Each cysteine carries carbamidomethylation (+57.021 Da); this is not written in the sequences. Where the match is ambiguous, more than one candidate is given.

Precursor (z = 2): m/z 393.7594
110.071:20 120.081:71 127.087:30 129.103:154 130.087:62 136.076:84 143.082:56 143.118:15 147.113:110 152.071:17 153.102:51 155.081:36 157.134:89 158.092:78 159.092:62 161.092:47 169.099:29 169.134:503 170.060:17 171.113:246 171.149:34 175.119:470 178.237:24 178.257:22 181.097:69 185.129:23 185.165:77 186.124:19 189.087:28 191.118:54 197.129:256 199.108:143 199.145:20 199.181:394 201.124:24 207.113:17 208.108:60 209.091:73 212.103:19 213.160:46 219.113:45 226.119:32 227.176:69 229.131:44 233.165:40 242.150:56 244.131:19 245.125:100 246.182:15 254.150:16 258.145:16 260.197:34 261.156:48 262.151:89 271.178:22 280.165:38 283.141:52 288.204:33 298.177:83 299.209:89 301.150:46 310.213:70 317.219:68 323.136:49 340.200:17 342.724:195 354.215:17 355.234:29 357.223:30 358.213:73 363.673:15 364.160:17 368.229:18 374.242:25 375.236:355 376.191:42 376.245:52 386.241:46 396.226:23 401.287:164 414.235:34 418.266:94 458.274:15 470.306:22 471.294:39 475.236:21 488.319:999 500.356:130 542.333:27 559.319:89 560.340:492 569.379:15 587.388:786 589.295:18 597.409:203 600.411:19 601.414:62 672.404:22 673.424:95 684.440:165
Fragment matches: 147.113 is y1 +K, 260.197 is y2 +L, 317.219 is y3 +G, 418.266 is y4 +T, 560.340 is y6 +AA, 673.424 is y7 +I, 227.176 is b2 +LI, 129.103 is y1-H2O, 130.087 is y1-NH3, 299.209 is y3-H2O, 201.124 is y4-NH3(2+), 471.294 is y5-H2O, 542.333 is y6-H2O, 199.181 is a2
Putative peptide: LIAATGLK (confidence 99%)
Elemental formula: C36H67N9O10
Mass error: +4.0 ppm
Intensity explained: 19%
Backbone bonds with an ion: 6 of 7
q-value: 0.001
Probable second peptide in the scan: TPVILSR (2+), giving 175.119 is y1, 199.108 is b2, 262.151 is y2, 298.177 is b3, 375.236 is y3, 488.319 is y4, 587.388 is y5, 684.440 is y6

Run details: The analysed material came from Moorella thermoacetica ATCC 39073. Sample details: strain: ATCC 39073. The proteins underwent trypsin digestion. Spectra from Orbitrap Fusion Lumos, fragmentation method HCD.